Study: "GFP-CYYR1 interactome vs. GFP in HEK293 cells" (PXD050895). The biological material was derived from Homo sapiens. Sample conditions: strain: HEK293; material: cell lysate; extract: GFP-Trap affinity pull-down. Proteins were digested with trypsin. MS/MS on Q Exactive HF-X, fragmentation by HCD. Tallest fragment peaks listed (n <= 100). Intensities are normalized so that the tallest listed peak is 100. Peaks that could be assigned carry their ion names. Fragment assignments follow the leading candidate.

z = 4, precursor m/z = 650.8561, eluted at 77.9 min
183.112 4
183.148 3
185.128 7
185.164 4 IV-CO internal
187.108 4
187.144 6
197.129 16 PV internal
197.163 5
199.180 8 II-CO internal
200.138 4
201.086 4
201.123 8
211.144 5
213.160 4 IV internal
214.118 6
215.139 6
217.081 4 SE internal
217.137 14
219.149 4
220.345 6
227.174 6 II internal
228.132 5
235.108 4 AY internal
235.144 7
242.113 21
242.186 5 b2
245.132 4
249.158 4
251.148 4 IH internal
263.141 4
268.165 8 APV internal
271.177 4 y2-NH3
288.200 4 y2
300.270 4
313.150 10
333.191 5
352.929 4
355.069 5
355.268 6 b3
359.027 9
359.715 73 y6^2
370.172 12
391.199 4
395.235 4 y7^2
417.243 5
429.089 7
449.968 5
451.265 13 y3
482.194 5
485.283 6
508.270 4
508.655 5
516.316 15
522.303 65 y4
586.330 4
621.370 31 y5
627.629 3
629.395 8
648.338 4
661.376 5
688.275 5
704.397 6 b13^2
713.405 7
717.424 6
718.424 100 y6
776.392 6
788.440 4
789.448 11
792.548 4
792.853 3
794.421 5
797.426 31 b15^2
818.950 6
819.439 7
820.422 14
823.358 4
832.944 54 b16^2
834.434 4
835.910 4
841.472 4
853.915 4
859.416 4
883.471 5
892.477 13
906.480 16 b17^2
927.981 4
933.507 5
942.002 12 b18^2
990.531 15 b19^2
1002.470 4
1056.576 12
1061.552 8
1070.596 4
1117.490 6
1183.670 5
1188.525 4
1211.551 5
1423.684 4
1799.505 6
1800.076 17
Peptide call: KIIVDSSEVVIHSADAFAPVAYLR, high, 99%
PTMs: none; Monoisotopic mass: 2599.4010 Da; Error: -2.2 ppm; Backbone bonds with an ion: 11 of 23; Protein: Diphthine--ammonia ligase (DPH6, Q7L8W6); Location: 218-241; Organism: Homo sapiens; Observed mass: 2599.395 Da; Stretches of unproven order: K1-I2, V4-S13, A14-D15, L23-R24